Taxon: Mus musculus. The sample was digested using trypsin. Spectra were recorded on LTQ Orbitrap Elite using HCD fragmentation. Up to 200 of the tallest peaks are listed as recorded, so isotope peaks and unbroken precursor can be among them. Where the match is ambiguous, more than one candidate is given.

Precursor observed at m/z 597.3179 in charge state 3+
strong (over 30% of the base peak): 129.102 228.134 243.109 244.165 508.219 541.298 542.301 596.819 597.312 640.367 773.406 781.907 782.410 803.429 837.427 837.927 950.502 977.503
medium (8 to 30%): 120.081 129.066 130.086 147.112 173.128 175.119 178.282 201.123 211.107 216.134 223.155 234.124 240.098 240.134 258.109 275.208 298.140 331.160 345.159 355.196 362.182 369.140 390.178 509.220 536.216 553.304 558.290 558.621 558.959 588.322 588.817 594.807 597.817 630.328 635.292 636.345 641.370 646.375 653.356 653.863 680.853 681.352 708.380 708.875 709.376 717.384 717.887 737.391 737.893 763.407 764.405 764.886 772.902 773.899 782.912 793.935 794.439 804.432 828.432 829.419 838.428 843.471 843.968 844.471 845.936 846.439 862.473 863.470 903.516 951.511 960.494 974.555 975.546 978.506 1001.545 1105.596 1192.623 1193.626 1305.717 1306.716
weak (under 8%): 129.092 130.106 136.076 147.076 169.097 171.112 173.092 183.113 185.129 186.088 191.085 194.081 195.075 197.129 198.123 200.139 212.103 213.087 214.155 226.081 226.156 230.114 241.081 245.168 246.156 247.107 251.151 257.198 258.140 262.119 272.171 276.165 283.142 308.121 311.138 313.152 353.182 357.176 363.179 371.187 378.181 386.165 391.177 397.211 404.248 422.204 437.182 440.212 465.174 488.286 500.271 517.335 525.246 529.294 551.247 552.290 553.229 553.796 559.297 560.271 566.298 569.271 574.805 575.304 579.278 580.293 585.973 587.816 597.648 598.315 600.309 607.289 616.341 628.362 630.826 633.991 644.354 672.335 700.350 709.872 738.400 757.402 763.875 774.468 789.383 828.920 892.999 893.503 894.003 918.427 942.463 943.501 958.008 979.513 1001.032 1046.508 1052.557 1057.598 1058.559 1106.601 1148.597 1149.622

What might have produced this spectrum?
- VQEQLSMAEKELEKK (very high, 99%)

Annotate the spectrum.
781.907  y13++
129.102  y1-H2O
782.410  y13++ isotope
597.312  p+++
228.134  b2
837.427  y14-NH3++
837.927  y14-NH3++ isotope
773.406  y13-H2O++ isotope
772.902  y13-H2O++
147.112  y1
782.912  y13++ 2nd isotope
275.208  y2
211.107  b2-NH3
1192.623  y10
653.356  y11++
708.875  y12-NH3++
974.555  y8
1193.626  y10 isotope
845.936  y14++
717.384  y12++
709.376  y12-NH3++ isotope
846.439  y14++ isotope
646.375  y5
1105.596  y9
717.887  y12++ isotope
1305.717  y11
708.380  y12-H2O++
653.863  y11++ isotope
838.428  y14-NH3++ 2nd isotope
130.086  y1-NH3
553.304  y9++
903.516  y7
1306.716  y11 isotope
588.322  y10-H2O++ isotope
357.176  b3
597.648  p+++ isotope
517.335  y4
257.198  y2-H2O
587.816  y10-H2O++
500.271  internal EKEL
709.872  y12-NH3++ 2nd isotope
774.468  y6
628.362  y5-H2O
130.106  y1-H2O isotope
1106.601  y9 isotope
644.354  y11-H2O++
200.139  a2
404.248  y3
386.165  internal QEQ
Apparently also in the isolation window: AGNFYVPAEPK (2+), giving b2 129.066, b3 243.109, y2 244.165, b4 390.178, y5 541.298, y6 640.367, y7 803.429, y8 950.502